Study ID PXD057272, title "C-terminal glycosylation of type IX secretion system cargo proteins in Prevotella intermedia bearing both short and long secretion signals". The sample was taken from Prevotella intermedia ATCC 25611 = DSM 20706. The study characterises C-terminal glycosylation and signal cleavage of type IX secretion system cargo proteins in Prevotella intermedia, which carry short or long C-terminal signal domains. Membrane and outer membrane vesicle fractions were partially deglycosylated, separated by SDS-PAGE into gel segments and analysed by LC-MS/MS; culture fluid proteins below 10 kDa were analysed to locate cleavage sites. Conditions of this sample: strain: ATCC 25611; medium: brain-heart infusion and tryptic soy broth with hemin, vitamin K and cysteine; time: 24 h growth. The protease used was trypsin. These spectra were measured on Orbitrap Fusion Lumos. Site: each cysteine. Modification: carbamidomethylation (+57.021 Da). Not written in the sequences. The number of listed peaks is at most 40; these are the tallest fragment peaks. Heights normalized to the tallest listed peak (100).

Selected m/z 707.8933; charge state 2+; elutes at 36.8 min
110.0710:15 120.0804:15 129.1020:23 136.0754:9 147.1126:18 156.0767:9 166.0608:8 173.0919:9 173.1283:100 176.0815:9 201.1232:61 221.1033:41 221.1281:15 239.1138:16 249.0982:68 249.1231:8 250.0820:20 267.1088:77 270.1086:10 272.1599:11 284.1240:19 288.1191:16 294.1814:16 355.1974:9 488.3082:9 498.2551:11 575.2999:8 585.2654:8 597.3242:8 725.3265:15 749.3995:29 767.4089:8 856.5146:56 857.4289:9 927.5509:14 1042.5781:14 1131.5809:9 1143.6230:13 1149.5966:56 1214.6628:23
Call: TVATDAPGTIEVLK, high
Theoretical neutral mass: 1413.7715 Da
Mass error: +0.4 ppm
Intensity explained: 47%
Bond coverage: 7 of 13
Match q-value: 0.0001
Order not shown by the fragments: T1-V2, P7-I10, E11-L13
Ion assignments: 147.1126 y1 +K, 488.3082 y4 +EVL, 856.5146 y8, 927.5509 y9 +A, 1042.5781 y10 +D, 1143.6230 y11 +T, 1214.6628 y12 +A, 201.1232 b2 +TV, 272.1599 b3 +A, 129.1020 y1-H2O, 355.1974 b4-H2O, 173.1283 a2, 270.1086 internal ATD-H2O, 284.1240 internal DAP, 288.1191 internal ATD, 498.2551 internal PGTIE, 597.3242 internal PGTIEV